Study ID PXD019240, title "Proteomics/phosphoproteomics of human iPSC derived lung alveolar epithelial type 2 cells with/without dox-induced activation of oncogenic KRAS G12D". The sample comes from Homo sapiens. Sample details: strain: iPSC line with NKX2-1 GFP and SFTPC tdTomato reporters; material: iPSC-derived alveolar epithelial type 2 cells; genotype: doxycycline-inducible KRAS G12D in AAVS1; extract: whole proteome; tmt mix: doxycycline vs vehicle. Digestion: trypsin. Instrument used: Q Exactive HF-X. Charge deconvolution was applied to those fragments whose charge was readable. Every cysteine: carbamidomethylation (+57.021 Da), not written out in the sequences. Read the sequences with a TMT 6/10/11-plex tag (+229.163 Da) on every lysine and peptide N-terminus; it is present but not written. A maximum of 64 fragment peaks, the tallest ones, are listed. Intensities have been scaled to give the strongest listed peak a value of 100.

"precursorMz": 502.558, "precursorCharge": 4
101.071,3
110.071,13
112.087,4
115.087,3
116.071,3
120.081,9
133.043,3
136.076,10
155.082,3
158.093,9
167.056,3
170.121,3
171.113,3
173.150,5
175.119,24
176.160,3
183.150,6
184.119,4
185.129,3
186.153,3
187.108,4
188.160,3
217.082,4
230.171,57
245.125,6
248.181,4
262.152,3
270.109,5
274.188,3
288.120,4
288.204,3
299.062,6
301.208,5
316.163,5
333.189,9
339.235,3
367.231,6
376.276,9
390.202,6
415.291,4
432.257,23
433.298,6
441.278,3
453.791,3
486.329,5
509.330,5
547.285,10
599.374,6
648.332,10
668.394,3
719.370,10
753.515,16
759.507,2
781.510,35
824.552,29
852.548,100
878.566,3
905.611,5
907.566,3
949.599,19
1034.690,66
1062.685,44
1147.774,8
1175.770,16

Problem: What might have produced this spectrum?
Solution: HGKAPILIATDVASR
P(correct): 99%
Alternative assignments: n/a

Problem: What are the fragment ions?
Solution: 852.55 -> b4; 1034.69 -> a6; 230.17 -> whole tag; 1062.69 -> b6; 781.51 -> b3; 824.55 -> a4; 175.12 -> y1; 432.26 -> y4; 949.60 -> b5; 753.52 -> a3; 1175.77 -> b7; 110.07 -> immonium H; 719.37 -> y7; 648.33 -> y6; 547.29 -> y5; 333.19 -> y3; 158.09 -> y1-17; 1147.77 -> a7; 245.13 -> y2-17; 367.23 -> b1; 316.16 -> y3-17; 270.11 -> int(ATD-18); 486.33 -> int(GKA); 184.12 -> b1(2+); 217.08 -> int(TD); 288.12 -> int(ATD); 112.09 -> immonium R-17; 262.15 -> y2; 339.24 -> a1; 185.13 -> int(IA); 171.11 -> int(VA)

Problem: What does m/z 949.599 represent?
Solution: m/z 949.599 is b5: the first 5 residues (HGKAP), charge 1+.

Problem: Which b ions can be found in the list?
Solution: b1, b3, b4, b5, b6 and b7.

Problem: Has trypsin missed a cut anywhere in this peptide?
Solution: 1 altogether: after K3.

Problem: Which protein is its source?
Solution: Probable ATP-dependent RNA helicase DDX5 (DDX5, P17844), residues 389 to 403.